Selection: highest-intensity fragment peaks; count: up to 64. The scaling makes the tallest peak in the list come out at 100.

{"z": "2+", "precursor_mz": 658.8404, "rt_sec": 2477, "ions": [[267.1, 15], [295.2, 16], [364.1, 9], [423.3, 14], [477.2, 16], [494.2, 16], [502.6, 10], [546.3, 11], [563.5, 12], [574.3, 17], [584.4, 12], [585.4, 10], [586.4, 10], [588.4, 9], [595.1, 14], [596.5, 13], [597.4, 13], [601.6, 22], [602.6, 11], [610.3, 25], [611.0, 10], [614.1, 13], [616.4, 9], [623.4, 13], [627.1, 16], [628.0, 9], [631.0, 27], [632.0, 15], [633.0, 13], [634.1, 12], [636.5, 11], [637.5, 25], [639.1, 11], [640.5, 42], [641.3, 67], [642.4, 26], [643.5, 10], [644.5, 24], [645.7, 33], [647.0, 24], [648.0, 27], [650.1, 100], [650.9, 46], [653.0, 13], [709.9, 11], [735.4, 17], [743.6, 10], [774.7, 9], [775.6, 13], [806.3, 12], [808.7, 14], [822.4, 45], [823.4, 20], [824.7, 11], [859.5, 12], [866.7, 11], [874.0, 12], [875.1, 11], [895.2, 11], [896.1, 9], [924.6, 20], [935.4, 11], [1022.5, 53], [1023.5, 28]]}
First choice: FFSISSSDLVSK
Match confidence: 99%
Mods: none | Elemental formula: C60H93N13O20 | Calculated mass: 1315.6660 Da | Mass error: +0.2 ppm | Explained intensity: 33% | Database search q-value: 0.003 | Termini: one end was not made by the enzyme | Residues whose order the peaks leave open: S6-K12
Labelled peaks:
* 650.1 = precursor-H2O++
* 641.3 = a6
* 1022.5 = y10
* 822.4 = y8
* 1023.5 = y10 iso1
* 823.4 = y8 iso1
* 735.4 = y7
* 295.2 = b2
* 477.2 = b4-H2O
* 267.1 = a2
* 935.4 = y9
* 364.1 = b3-H2O

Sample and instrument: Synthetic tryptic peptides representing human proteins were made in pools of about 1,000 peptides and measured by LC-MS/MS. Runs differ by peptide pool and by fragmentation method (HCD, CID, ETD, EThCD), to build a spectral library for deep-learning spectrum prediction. Fragmentation by CID; spectra measured on Orbitrap Fusion ETD. Low-resolution MS/MS; allow 0.5 m/z on fragment masses. Sample: chemically synthesised peptides.